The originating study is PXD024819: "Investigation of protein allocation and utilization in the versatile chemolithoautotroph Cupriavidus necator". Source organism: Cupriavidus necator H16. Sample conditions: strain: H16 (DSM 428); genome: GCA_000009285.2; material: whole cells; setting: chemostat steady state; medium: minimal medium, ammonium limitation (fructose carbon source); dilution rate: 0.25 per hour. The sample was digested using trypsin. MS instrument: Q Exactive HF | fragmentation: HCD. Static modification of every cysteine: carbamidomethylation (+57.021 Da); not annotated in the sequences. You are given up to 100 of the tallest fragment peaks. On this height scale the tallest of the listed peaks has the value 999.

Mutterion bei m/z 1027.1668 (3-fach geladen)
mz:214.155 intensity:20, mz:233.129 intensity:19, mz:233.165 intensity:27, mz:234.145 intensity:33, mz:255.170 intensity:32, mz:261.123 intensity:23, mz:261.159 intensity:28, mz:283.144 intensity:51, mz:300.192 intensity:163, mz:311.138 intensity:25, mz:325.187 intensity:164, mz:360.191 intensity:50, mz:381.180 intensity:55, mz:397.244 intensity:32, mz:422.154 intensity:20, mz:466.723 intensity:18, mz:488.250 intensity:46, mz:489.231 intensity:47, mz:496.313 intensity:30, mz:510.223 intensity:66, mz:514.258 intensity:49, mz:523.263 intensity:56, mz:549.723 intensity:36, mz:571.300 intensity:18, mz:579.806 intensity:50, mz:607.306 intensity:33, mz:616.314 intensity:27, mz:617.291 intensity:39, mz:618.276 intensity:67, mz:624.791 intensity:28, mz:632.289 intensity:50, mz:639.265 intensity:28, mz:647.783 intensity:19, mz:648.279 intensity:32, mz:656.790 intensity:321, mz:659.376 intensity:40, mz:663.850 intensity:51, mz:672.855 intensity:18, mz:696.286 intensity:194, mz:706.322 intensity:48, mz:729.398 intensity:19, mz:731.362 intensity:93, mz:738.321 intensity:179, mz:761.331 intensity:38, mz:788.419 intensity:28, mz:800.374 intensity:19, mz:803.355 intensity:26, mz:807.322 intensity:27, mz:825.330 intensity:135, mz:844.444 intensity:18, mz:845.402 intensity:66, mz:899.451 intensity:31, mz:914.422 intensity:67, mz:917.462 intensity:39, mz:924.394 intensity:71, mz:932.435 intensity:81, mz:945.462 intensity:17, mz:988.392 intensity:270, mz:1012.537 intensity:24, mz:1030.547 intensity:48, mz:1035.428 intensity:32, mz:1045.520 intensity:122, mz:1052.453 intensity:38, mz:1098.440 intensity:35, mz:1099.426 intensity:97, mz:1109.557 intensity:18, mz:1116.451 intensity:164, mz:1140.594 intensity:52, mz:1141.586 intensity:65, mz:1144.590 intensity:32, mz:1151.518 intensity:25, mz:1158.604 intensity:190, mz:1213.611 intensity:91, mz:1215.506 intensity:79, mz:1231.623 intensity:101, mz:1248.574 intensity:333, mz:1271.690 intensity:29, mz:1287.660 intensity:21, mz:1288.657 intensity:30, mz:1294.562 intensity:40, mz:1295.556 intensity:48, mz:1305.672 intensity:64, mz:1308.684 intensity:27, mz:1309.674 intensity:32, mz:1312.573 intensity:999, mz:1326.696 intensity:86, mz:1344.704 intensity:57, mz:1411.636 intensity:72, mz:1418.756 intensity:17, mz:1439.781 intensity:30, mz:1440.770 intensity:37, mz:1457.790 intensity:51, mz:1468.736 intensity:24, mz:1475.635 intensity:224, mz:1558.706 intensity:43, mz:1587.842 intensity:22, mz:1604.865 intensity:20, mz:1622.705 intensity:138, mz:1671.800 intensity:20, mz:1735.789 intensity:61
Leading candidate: SVLPVYEELNSLLFYPVQYEGEEM(+15.99)SK, almost certain
Molecular formula: C141H211N29O46S
Stretches of unproven order: S1-L3, P16-V17, S25-K26
Peak assignments: internal YP-CO = 233.129; internal LF-CO = 233.165; y2 = 234.145; internal YP = 261.123; internal LF = 261.159; internal FY-CO = 283.144; b3 = 300.192; internal FY = 311.138; internal PVQ = 325.187; internal PVY = 360.191; y3 = 381.180; b4 = 397.244; internal YEE = 422.154; internal YPVQ = 488.250; internal PVYE = 489.231; b5 = 496.313; y4 = 510.223; y9-H2O²⁺ = 549.723; internal PVQYE = 617.291; internal PVYEE = 618.276; y11-CH4SO²⁺ = 624.791; y6-CH4SO = 632.289; y5 = 639.265; y11-H2O²⁺ = 647.783; y11-NH3²⁺ = 648.279; y11²⁺ = 656.790; b6 = 659.376; y6 = 696.286; y12-CH4SO²⁺ = 706.322; internal PVYEEL = 731.362; y12²⁺ = 738.321; y7-CH4SO = 761.331; b7 = 788.419; y7-H2O = 807.322; y7 = 825.330; b8-H2O = 899.451; b8 = 917.462; y8-CH4SO = 924.394; y8 = 988.392; b9-H2O = 1012.537; b9 = 1030.547; y9-CH4SO = 1052.453; y9-H2O = 1098.440; y9-NH3 = 1099.426; y9 = 1116.451; b10 = 1144.590; y10-CH4SO = 1151.518; b11-H2O = 1213.611; b11 = 1231.623; y11-CH4SO = 1248.574; y11-H2O = 1294.562; y11-NH3 = 1295.556; y11 = 1312.573; b12-H2O = 1326.696; b12 = 1344.704; y12-CH4SO = 1411.636; b13-H2O = 1439.781; b13-NH3 = 1440.770; b13 = 1457.790; y12 = 1475.635; y13-CH4SO = 1558.706; b14-NH3 = 1587.842; b14 = 1604.865; y13 = 1622.705; y14-CH4SO = 1671.800; y14 = 1735.789